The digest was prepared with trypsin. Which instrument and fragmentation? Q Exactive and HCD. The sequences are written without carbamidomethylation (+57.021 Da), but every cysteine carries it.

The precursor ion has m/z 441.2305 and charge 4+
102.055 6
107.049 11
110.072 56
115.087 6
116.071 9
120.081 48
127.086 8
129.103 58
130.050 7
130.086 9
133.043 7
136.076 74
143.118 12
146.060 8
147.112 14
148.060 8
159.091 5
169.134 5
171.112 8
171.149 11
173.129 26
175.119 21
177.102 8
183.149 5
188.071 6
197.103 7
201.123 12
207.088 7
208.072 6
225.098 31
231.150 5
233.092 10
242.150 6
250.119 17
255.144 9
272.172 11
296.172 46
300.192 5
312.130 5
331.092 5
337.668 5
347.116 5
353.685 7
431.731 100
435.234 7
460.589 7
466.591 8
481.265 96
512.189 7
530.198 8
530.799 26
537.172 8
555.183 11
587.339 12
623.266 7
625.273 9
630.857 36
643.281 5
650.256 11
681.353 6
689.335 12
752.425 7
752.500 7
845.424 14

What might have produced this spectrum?
NYSHSLVVGVDRYPR
Certainty: confident

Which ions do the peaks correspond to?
{"110.072": "immonium H", "136.076": "immonium Y", "173.129": "int(SL-CO)", "175.119": "y1", "197.103": "int(SH-CO)", "201.123": "int(SL)", "207.088": "int(SH-H2O)", "225.098": "int(SH)", "250.119": "a2", "255.144": "y2-NH3", "272.172": "y2", "296.172": "y4 2+", "300.192": "int(SLV)", "312.130": "int(SHS)", "353.685": "y5 2+", "431.731": "y7 2+", "435.234": "y3", "466.591": "y12 3+", "481.265": "y8 2+", "530.799": "y9 2+", "587.339": "y10 2+", "630.857": "y11 2+", "689.335": "y5-NH3", "845.424": "y7-NH3"}

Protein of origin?
Large ribosomal subunit protein eL27 (A0A1I8IN02), residues 112 to 126 (other genes whose proteins hold it: 4).

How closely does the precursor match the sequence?
Error -1.7 ppm vs. calculated m/z 441.2312.